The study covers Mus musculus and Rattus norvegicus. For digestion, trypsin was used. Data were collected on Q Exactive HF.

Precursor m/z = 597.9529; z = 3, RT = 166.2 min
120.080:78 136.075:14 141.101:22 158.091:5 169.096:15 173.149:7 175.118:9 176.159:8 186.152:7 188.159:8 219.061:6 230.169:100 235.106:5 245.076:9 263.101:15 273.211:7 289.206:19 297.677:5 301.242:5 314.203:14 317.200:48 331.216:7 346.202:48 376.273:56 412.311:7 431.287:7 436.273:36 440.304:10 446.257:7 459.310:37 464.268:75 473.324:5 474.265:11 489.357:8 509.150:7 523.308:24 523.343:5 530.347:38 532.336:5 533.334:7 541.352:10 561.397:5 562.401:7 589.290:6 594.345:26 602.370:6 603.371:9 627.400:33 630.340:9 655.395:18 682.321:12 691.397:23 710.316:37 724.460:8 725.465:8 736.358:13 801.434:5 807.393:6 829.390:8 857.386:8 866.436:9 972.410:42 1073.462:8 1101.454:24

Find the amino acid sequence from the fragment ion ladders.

Precursor at m/z 597.9529 and 3+, hence neutral mass 1790.837 Da.

y ladder, read from the C-terminal end, beginning with water plus a proton (19.018):
y1 376.273: +357.255 = K(+229.16)
y2 523.308: +147.035 = M(+15.99)
y3 594.345: +71.037 = A
y4 691.397: +97.052 = P
Remainder from the last y ion to MH+: 1100.45 = an unresolved gap

From a start of one proton (1.007), the b ions read from the N-terminal end:
b1 317.200: +316.193 = S with the terminal +229.16
b2 464.268: +147.068 = F
b4 710.316: +246.048 = tentatively C(+45.99) + P, or D + M, order unknown
b5 857.386: +147.070 = F
b6 972.410: +115.024 = D
b7 1101.454: +129.044 = E

Sequence with mass gaps: [TMT6plex]-SF[gap 246.048]FDEPAM[Oxidation]K[TMT6plex].

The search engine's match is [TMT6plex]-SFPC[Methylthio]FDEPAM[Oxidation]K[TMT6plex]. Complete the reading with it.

PC[Methylthio] accounts for the 246.048 gap (calc. 246.050).
The peptide's calculated mass is 1790.845 Da.

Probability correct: 99%
Assigned peaks: 120.080 imm. F; 141.101 int PA-CO; 169.096 int PA; 230.169 cleaved tag; 235.106 int FD-CO; 245.076 int DE; 263.101 int FD; 289.206 a1; 297.677 y3^2+; 314.203 y4-CH4SO^2+; 317.200 b1; 346.202 y4^2+; 376.273 y1; 436.273 a2; 446.257 b2-H2O; 459.310 y2-CH4SO; 464.268 b2; 509.150 int PC[Methylthio]FD; 523.308 y2; 530.347 y3-CH4SO; 594.345 y3; 627.400 y4-CH4SO; 682.321 a4; 691.397 y4; 710.316 b4; 829.390 a5; 857.386 b5; 972.410 b6; 1073.462 a7; 1101.454 b7